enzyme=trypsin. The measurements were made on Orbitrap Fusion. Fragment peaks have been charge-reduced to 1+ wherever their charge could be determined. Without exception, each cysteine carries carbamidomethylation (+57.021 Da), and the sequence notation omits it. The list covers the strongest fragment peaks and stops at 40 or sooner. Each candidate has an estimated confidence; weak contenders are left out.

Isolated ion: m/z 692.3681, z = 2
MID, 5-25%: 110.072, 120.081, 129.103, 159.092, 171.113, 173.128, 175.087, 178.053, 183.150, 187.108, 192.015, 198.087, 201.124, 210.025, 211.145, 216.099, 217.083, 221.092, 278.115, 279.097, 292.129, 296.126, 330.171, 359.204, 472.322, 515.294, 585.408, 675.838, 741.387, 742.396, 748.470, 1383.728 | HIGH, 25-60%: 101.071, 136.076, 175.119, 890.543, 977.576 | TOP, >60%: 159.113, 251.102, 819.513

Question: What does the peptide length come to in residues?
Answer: Length: 12 residues.

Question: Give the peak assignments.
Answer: immonium Q 101.07, immonium Y 136.08, y1 175.12, int(QS-H2O) 198.09, int(QS) 216.10, a2 251.10, b2 279.10, int(YQ) 292.13, y4 472.32, y5 585.41, y6 748.47, y7 819.51, y8 890.54, y9 977.58, prec 1383.73

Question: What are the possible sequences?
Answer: DYQSAAYIALIR, probability 99%

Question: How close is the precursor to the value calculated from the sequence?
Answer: A theoretical m/z of 692.3670 puts the error at +1.6 ppm.

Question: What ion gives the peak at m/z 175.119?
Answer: m/z 175.119, ion y1, the last residue (R), charge 1+.

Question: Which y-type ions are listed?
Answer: y1, y4, y5, y6, y7, y8 and y9.

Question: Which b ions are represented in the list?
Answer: b2.